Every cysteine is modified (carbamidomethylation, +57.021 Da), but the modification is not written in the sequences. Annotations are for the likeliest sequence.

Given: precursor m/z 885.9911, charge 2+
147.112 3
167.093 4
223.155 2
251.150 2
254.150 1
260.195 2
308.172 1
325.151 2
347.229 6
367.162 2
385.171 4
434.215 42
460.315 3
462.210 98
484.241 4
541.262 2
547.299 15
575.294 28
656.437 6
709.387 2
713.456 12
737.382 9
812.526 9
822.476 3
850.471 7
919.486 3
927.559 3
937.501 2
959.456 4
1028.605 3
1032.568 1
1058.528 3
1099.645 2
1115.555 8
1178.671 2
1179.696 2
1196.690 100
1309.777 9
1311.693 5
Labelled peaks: y1 at 147.112 | y2 at 260.195 | y3 at 347.229 | y4 at 460.315 | y6 at 656.437 | y7 at 713.456 | y8 at 812.526 | y9 at 927.559 | y10 at 1028.605 | y11 at 1099.645 | y12 at 1196.690 | y13 at 1309.777 | b4 at 325.151 | b5 at 462.210 | b6 at 575.294 | b10 at 959.456 | b11 at 1058.528 | b12 at 1115.555 | y12-H2O at 1178.671 | a5 at 434.215 | a6 at 547.299 | int HI-CO at 223.155 | int HI at 251.150 | int VGP at 254.150 | int GHI at 308.172 | int PATD at 385.171 | int PATDV at 484.241 | int PATDVG at 541.262
Match: VN[Ammonia-loss]AGHIPATDVGPVISIK, probability 70%
Precursor neutral mass: 1769.968 Da

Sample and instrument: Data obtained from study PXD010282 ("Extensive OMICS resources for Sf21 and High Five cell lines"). The study's record names Spodoptera frugiperda and Trichoplusia ni. The proteins underwent trypsin digestion. Charge deconvolution was applied to those fragments whose charge was readable.